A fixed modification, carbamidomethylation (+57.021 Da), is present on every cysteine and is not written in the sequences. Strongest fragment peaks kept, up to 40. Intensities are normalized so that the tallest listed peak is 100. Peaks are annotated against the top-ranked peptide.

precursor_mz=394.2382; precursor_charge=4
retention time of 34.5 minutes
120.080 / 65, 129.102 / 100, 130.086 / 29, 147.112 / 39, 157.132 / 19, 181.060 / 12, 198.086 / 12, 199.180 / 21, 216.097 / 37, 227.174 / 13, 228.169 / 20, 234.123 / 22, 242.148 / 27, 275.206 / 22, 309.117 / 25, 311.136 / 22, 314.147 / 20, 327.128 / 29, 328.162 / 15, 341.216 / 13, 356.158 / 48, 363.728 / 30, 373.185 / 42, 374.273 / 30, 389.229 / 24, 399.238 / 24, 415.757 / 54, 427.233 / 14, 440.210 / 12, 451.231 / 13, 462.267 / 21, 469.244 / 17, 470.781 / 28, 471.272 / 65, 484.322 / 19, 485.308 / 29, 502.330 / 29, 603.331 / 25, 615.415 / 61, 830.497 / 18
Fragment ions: 147.112 y1; 275.206 y2; 374.273 y3; 502.330 y4; 615.415 y5; 830.497 y7; 415.757 y7 2+; 129.102 y1-H2O; 130.086 y1-NH3; 484.322 y4-H2O; 485.308 y4-NH3; 363.728 y6-NH3 2+; 470.781 y8-H2O 2+; 471.272 y8-NH3 2+; 373.185 b3-NH3; 234.123 a2; 198.086 int. QS-H2O; 199.180 int. LL-CO; 216.097 int. QS; 227.174 int. LL; 228.169 int. VK; 242.148 int. LQ; 341.216 int. LQV; 120.080 immonium F
Sequences that fit:
#1 NFKLLQSQLQVKK (0.99)
Theoretical neutral mass: 1572.9352 Da | Error: -7.3 ppm | Intensity explained: 71% | Backbone bonds with an ion: 6 of 12 | Source protein: Splicing factor 45 (RBM17, Q96I25) | Residues: 22-34 | Organism: Homo sapiens | Observed mass: 1572.924 Da

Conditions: Organism(s): Homo sapiens. The peptides result from digestion with trypsin. The experiment used HCD for fragmentation.